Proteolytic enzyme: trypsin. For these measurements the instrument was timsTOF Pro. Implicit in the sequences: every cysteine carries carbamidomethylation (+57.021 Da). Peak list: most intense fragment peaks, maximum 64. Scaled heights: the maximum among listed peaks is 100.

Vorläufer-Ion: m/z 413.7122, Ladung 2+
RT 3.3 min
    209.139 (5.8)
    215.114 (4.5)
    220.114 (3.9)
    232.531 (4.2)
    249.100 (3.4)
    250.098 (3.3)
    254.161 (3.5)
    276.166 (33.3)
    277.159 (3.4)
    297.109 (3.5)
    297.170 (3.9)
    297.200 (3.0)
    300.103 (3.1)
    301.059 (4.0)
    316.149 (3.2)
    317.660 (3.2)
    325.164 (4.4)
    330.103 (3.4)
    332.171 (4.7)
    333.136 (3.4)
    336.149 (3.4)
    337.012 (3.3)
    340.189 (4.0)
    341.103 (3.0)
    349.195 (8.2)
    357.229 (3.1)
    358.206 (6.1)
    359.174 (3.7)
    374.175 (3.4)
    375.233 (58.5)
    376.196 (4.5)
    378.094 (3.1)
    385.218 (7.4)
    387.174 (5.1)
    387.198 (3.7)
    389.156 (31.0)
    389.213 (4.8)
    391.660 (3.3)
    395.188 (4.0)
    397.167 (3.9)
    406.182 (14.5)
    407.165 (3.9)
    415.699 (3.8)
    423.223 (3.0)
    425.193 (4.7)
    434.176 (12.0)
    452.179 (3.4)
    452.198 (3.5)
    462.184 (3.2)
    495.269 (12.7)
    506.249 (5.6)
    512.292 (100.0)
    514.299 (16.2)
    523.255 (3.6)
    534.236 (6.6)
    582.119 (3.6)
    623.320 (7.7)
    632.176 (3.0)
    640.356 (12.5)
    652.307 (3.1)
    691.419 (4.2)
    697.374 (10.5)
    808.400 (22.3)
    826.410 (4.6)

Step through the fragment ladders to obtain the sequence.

The precursor m/z of 413.7122 at charge 2+ translates to a neutral mass of 825.410 Da.

y ions, from the C-terminus, starting at water plus a proton (19.018):
y2 276.166: +257.148 = possibly E + K, or R + T (order not shown)
y3 375.233: +99.067 = V
y4 512.292: +137.059 = H
y5 640.356: +128.064 = Q
y6 697.374: +57.018 = G
The gap from the last y ion to the whole peptide (MH+) is 129.04, which corresponds to E

Combined: EGQHV(257.148 Da). These steps give only the mass of each gap.

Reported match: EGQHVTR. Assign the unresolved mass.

257.148 = TR (calculated 257.149)
Whole peptide: calculated 825.409 Da, measured 825.410.

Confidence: 0.99
Identified fragments:
y4 512.292
y3 375.233
y2 276.166
y4-17 495.269
y5 640.356
b4-18 434.176
y6 697.374
y6^2+ 349.195
y5-17 623.320
b5-17 534.236
y3-17 358.206
y6-18^2+ 340.189
y3-18 357.229
b6 652.307